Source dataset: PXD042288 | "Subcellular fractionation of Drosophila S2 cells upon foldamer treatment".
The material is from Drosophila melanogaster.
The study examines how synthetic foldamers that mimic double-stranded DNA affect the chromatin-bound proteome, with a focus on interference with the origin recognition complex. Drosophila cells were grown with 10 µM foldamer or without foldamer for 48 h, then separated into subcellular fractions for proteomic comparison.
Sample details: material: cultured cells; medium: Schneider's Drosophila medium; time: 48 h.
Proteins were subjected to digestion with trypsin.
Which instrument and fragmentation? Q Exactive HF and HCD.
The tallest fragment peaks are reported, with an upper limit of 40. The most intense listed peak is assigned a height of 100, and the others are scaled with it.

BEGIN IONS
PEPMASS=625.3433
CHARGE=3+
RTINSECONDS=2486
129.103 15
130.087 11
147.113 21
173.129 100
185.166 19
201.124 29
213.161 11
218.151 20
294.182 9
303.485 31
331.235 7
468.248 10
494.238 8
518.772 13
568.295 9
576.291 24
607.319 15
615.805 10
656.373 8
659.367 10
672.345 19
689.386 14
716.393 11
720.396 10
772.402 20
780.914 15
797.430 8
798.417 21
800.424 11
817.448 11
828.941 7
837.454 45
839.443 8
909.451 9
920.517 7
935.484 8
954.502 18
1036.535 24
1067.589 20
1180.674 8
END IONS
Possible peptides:
  SILENHILHQGTEAIAK (firm)
Modified residues: none | Calculated mass: 1873.0058 Da | Error: +1.2 ppm | Observed mass: 1873.008 Da | Stretches of unproven order: S1-I2, G11-A14
Marked peaks: {"147.113": "y1", "218.151": "y2", "331.235": "y3", "689.386": "y7", "817.448": "y8", "954.502": "y9", "1067.589": "y10", "1180.674": "y11", "659.367": "y12(2+)", "716.393": "y13(2+)", "780.914": "y14(2+)", "837.454": "y15(2+)", "201.124": "b2", "920.517": "b8", "772.402": "b14(2+)", "828.941": "b15(2+)", "129.103": "y1-H2O", "130.087": "y1-NH3", "800.424": "y8-NH3", "173.129": "a2", "494.238": "int(LENH)"}